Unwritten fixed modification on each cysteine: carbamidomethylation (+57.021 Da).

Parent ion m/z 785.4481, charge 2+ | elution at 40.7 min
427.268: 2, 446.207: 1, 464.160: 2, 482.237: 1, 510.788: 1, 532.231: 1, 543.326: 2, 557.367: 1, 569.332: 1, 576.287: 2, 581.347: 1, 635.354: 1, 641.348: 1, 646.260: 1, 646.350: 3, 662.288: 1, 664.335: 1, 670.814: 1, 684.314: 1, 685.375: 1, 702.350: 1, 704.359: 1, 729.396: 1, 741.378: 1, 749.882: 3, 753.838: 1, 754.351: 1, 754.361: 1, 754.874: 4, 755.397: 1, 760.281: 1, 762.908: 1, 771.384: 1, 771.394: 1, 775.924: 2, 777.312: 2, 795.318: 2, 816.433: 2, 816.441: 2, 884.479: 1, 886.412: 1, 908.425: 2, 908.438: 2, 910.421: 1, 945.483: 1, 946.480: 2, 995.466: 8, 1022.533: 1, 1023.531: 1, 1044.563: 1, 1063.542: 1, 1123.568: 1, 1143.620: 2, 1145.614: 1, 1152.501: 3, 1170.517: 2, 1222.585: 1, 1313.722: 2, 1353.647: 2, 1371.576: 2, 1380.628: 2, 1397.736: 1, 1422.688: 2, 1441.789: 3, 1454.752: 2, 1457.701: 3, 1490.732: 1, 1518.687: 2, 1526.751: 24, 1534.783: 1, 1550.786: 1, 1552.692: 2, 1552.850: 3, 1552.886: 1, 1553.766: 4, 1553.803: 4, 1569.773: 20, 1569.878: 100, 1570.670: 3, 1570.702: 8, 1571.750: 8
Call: KQGIVVESWSPLAR
Est. probability: 90%
Elemental formula: C71H116N20O20; Error: +9.0 ppm; Matched intensity: 40%; Neutral mass: 1568.882 Da; Order taken from the database: G3-I4, S10-R14
Peak annotations: 1569.878 = p+ | 1441.789 = y13+ | 1143.620 = y10+ | 1313.722 = y12+ | 427.268 = b4+ | 816.433 = y7+ | 543.326 = y5+ | 729.396 = y6+ | 945.483 = y8+ | 1044.563 = y9+

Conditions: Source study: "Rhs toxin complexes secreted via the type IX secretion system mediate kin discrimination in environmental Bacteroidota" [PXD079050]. This one is from Chryseobacterium nematophagum. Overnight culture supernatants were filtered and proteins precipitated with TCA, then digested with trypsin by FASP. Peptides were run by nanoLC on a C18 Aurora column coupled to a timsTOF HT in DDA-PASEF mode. Recorded for this sample: material: culture supernatant (secreted proteins); time: overnight culture; extract: TCA precipitation. Enzyme: trypsin. The peptides were measured on timsTOF HT.